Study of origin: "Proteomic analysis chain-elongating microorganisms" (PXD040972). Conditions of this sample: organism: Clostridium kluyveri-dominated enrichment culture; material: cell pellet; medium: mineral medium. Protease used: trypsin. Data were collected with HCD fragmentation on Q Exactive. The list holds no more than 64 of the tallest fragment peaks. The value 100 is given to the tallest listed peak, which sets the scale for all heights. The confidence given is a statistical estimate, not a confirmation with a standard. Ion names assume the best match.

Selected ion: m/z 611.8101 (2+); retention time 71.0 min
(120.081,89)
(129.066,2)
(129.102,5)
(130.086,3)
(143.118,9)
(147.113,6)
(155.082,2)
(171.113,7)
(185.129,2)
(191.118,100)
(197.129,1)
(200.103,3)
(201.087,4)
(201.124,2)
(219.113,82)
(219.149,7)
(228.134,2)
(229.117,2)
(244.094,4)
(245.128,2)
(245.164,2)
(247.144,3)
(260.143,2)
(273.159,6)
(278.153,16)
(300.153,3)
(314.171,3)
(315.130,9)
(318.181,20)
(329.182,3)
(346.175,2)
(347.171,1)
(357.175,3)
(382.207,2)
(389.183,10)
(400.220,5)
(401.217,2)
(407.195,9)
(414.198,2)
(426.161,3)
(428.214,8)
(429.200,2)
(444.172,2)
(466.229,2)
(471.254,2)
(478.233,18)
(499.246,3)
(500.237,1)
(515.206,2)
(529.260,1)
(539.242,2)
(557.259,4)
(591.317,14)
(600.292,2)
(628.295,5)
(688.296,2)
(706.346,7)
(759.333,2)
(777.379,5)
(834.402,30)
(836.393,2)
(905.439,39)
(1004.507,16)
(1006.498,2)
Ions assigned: y1+ +K 147.11 | y2+ +M 278.15 | y3+ +E 407.20 | y4+ +A 478.23 | y5+ +I 591.32 | y6+ +D 706.35 | y7+ +A 777.38 | y8+ +G 834.40 | y9+ +A 905.44 | y10+ +V 1004.51 | b2+ +AF 219.11 | b3+ +V 318.18 | y1-H2O+ 129.10 | y1-NH3+ 130.09 | y2-H2O+ 260.14 | y3-H2O+ 389.18 | a2+ 191.12 | internal AG 129.07 | internal VA-CO 143.12 | internal VA 171.11 | internal IA 185.13 | internal AGA 200.10 | internal AE 201.09 | internal DI-CO 201.12 | internal FV-CO 219.15 | internal VAG 228.13 | internal DI 229.12 | internal GAD 244.09 | internal FV 247.14 | internal ADI 300.15 | internal IAE 314.17 | internal AGAD 315.13 | internal GADI 357.18 | internal DIAE 429.20 | Imm-F 120.08
Proposed sequence: AFVAGADIAEMK
Confidence in the match: 0.99
Formula: C54H87N13O17S
Precursor mass error: -0.6 ppm
Explained intensity: 88%
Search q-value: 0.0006
Residues the ladder does not order: A1-F2